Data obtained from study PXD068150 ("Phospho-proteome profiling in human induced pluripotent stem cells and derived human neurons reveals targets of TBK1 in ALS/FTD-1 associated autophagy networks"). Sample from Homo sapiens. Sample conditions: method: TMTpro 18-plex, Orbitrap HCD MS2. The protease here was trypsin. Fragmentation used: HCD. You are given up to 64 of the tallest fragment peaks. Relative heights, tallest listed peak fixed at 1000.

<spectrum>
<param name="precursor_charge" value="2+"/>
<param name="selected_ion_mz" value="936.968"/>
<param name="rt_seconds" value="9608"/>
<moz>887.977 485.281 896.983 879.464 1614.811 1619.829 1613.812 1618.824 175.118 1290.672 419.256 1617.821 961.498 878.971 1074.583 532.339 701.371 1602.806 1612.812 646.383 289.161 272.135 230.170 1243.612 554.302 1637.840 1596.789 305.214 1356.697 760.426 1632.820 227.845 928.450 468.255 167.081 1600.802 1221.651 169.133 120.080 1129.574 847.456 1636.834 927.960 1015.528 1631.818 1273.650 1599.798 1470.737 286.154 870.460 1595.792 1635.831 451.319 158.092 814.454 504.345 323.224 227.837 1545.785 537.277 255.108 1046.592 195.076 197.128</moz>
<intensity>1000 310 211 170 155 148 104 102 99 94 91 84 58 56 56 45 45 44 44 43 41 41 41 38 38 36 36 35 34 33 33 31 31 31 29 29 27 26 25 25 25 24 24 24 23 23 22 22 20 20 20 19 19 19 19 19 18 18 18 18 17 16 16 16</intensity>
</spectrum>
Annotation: immonium F 120.08, y1-NH3 158.09, internal PV-CO 169.13, y1 175.12, internal PV 197.13, y2-NH3 272.14, y2 289.16, cleaved tag 305.21, b1 419.26, y4-NH3 468.26, y4 485.28, a2 504.35, b2 532.34, y5-H3PO4 554.30, b3 646.38, y6-H3PO4 701.37, b4 760.43, y7-H3PO4 814.45, b5 847.46, prec-H3PO4^2 887.98, prec-H2O^2 927.96, prec-NH3^2 928.45, b6 961.50, y9-H3PO4 1015.53, a7 1046.59, b7 1074.58, y10-H3PO4 1129.57, b8 1221.65, y11-H3PO4 1243.61, b9-H3PO4 1290.67, y12-H3PO4 1356.70
Rank 1: (tmtpro)-NLNNSNLFS(ph)PVNR
Estimated probability: 99%
PTMs: a TMTpro tag on the N-terminus and phosphorylation on S9 | Formula: C71[13C]7H127N22[15N]2O27P | Intensity explained: 59% | Source protein: Nuclear pore complex protein Nup98-Nup96 (NUP98, P52948) | Position in protein: 604-616 | Precursor neutral mass: 1871.921 Da